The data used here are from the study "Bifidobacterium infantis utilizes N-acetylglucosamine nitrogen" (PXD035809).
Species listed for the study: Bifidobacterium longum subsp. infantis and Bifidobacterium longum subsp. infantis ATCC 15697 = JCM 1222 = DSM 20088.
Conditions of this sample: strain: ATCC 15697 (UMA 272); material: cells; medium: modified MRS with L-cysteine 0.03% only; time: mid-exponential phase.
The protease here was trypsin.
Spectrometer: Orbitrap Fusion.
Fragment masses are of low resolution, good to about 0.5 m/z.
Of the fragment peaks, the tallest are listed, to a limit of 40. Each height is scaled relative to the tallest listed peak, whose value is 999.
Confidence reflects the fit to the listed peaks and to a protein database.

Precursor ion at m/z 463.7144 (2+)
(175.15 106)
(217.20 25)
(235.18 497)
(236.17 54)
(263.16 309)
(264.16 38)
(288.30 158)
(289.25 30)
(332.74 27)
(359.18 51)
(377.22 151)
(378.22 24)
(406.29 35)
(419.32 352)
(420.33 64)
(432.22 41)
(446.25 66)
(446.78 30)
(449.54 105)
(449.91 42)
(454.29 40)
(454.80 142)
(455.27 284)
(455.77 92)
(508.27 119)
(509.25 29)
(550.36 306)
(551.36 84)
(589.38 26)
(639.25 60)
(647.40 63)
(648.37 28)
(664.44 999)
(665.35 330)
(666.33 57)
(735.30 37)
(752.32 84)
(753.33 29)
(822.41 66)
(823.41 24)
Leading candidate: DFNMMLR
Confidence: firm
Chemical formula: C39H63N11O11S2
Monoisotopic mass: 925.4150 Da
Error: -0.8 ppm
Share of listed intensity explained: 80%
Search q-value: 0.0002
Species: Bifidobacterium longum
Assigned peaks: 175.15 -> y1, 288.30 -> y2, 419.32 -> y3, 550.36 -> y4, 664.44 -> y5, 332.74 -> y5^2, 406.29 -> y6^2, 263.16 -> b2, 377.22 -> b3, 508.27 -> b4, 639.25 -> b5, 752.32 -> b6, 647.40 -> y5-NH3, 359.18 -> b3-H2O, 735.30 -> b6-NH3, 235.18 -> a2, 454.80 -> prec-H2O^2, 378.22 -> b3 M+1, 420.33 -> y3 M+1, 509.25 -> b4 M+1, 551.36 -> y4 M+1, 648.37 -> y5-NH3 M+1, 665.35 -> y5 M+1, 753.33 -> b6 M+1